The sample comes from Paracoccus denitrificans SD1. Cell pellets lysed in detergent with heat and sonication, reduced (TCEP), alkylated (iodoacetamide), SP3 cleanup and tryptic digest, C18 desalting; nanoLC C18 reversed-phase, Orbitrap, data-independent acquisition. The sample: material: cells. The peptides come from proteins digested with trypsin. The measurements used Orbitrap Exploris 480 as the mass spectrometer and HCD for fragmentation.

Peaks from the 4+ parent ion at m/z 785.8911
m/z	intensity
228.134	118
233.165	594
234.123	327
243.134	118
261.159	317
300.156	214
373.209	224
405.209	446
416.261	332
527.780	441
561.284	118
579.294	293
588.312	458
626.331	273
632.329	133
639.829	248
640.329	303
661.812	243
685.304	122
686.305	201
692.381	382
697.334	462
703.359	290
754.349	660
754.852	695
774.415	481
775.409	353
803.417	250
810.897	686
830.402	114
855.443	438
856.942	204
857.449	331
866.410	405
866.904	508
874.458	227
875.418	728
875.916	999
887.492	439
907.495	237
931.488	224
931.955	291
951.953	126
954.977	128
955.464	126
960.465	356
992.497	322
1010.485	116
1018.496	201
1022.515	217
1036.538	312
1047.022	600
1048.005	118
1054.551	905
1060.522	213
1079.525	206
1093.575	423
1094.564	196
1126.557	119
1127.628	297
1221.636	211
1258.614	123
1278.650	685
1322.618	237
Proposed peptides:
#1 LFIDHPLAEGQGIELNADQSHYLSSVMR, 0.99
Chemical formula: C138H214N38O44S; Monoisotopic mass: 3139.5397 Da; Mass error: -1.4 ppm; Matched intensity: 60%; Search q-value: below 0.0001; Source protein: Ribosomal RNA small subunit methyltransferase E (Pden_0624, A1AZP2); Protein positions: 6-33; Organism: Paracoccus denitrificans
Ions assigned: 228.134 [internal LN], 233.165 [a2], 243.134 [internal IE], 261.159 [b2], 300.156 [internal GIE], 561.284 [y5-H2O], 579.294 [y5], 626.331 [b5], 639.829 [b12²⁺], 640.329 [b12²⁺ 13C], 661.812 [y11²⁺], 692.381 [y6], 697.334 [y12²⁺], 754.349 [y13²⁺], 754.852 [y13²⁺ 13C], 810.897 [y14²⁺], 855.443 [y7], 866.410 [y15-H2O²⁺], 866.904 [y15-NH3²⁺], 874.458 [b16²⁺], 875.418 [y15²⁺], 875.916 [y15²⁺ 13C], 907.495 [b8], 931.955 [y16²⁺], 951.953 [y17-NH3²⁺], 960.465 [y17²⁺], 992.497 [y8], 1022.515 [b19-H2O²⁺], 1036.538 [b9], 1079.525 [y9], 1093.575 [b10], 1221.636 [b11], 1278.650 [b12], 1322.618 [y11]